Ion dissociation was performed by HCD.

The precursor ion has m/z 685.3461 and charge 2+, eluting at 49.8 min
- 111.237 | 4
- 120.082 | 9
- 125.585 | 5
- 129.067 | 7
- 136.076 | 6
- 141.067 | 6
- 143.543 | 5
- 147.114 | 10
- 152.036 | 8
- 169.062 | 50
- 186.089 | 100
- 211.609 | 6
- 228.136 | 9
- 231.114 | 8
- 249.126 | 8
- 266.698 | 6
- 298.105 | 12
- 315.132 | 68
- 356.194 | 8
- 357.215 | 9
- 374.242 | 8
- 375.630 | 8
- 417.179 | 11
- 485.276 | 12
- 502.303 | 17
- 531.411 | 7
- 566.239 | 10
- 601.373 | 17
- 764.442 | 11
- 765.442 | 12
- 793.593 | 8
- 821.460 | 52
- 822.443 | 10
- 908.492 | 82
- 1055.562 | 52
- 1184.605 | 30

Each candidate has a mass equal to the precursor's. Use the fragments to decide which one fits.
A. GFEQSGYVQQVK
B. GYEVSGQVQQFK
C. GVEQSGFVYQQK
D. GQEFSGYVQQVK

Candidate D.

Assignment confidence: 99%
Fragment assignments: 120.082 Imm-F, 136.076 Imm-Y, 147.114 y1, 169.062 b2-NH3, 186.089 b2, 228.136 internal VQ, 298.105 b3-NH3, 315.132 b3, 356.194 internal VQQ, 357.215 y3-NH3, 374.242 y3, 485.276 y4-NH3, 502.303 y4, 601.373 y5, 764.442 y6, 821.460 y7, 908.492 y8, 1055.562 y9, 1184.605 y10